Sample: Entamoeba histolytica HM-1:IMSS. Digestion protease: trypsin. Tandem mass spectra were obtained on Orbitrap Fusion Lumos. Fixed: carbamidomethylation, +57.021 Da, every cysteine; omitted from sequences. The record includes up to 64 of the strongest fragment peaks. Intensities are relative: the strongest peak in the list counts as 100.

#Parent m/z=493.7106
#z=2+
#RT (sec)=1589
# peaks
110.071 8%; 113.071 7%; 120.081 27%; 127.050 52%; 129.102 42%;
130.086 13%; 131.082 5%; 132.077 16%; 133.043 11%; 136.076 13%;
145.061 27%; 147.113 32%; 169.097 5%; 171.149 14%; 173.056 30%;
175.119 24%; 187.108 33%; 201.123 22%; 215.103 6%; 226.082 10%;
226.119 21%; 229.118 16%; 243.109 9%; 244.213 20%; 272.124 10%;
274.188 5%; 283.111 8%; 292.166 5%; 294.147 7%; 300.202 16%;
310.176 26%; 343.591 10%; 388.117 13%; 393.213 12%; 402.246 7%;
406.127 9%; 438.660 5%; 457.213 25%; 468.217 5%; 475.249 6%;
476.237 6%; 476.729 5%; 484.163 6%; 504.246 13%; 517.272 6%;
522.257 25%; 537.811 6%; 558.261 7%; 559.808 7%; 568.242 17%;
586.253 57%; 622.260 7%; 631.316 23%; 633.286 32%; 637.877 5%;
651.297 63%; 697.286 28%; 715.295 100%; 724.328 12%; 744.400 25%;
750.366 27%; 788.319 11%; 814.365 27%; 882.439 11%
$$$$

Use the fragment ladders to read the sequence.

The precursor appears at m/z 493.7106 with charge 2+; its neutral mass is 985.407 Da.

y ladder from the C-terminus, baseline water + proton = 19.018:
y1 147.113: +128.095 = K
y2 310.176: +163.063 = Y
y3 457.213: +147.037 = M(+15.99)
y4 586.253: +129.040 = E
y5 715.295: +129.042 = E
y6 814.365: +99.070 = V
Step from the last y ion to MH+: 172.05 = a gap that may be D + G (this step gives no order)

b series, reading in from the N-terminus, initial value a proton (1.007):
b2 173.056: +172.049 = a gap that may be D + G (this step gives no order)
b3 272.124: +99.068 = V

Reading, N- to C-terminus: <172.049>VEEM(+15.99)YK (unresolved stretches are given as masses).

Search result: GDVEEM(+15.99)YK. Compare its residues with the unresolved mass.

GD accounts for the 172.049 gap (calc. 172.048).
The whole peptide comes to 985.406 Da, against 985.407 measured.

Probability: 99%
Interpreted peaks: 129.102: y(1)-H2O, 130.086: y(1)-NH3, 136.076: imm(Y), 145.061: a(2), 147.113: y(1), 173.056: b(2), 272.124: b(3), 292.166: y(2)-H2O, 310.176: y(2), 388.117: internal-EEM(+15.99)-H2O, 393.213: y(3)-CH4SO, 406.127: internal-EEM(+15.99), 457.213: y(3), 522.257: y(4)-CH4SO, 568.242: y(4)-H2O, 586.253: y(4), 651.297: y(5)-CH4SO, 697.286: y(5)-H2O, 715.295: y(5), 750.366: y(6)-CH4SO, 814.365: y(6)
Probable co-eluting peptide: NQLNDQVR, 2+, precursor 493.75. Ions: 175.119: y(1), 243.109: b(2), 274.188: y(2), 402.246: y(3), 517.272: y(4), 631.316: y(5), 744.400: y(6)